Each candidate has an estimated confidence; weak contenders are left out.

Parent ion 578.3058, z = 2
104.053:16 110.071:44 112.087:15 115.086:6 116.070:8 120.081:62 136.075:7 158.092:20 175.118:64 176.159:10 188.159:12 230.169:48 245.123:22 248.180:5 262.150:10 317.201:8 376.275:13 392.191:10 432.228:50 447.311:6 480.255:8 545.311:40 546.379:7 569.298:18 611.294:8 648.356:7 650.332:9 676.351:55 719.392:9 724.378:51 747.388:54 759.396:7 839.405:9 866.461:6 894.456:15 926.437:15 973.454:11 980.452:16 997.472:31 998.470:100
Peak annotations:
175.118: y1 +R
262.150: y2 +S
480.255: y4 +AF
611.294: y5 +M
724.378: y6 +L
839.405: y7 +D
317.201: b1 +[+229.1629]-S
432.228: b2 +D
545.311: b3 +L
676.351: b4 +M
747.388: b5 +A
894.456: b6 +F
158.092: y1-NH3
245.123: y2-NH3
392.191: y3-NH3
648.356: a4
719.392: a5
866.461: a6
569.298: p-H2O^2+
104.053: imm(M)
112.087: imm(R-NH3)
120.081: imm(F)
230.169: tag ion
Candidates, best first:
1. [+229.1629]-SDLMAFSR 99%
Molecular formula: C47[13C]4H83N12[15N]O15S
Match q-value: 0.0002
Source protein: Uncharacterized protein (NEMVEDRAFT_v1g246930, A7SRF9)
Species: Nematostella vectensis
Neutral mass: 1154.597 Da
Residues whose order the peaks leave open: none

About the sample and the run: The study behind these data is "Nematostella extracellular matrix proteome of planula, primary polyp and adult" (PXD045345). Biological source: Nematostella vectensis. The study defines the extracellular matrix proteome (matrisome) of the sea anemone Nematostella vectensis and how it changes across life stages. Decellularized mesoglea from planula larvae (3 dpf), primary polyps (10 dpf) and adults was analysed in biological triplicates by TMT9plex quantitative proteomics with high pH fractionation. Experimental condition: material: decellularized mesoglea (extracellular matrix). The proteins were cleaved with trypsin. Instrument = Q Exactive.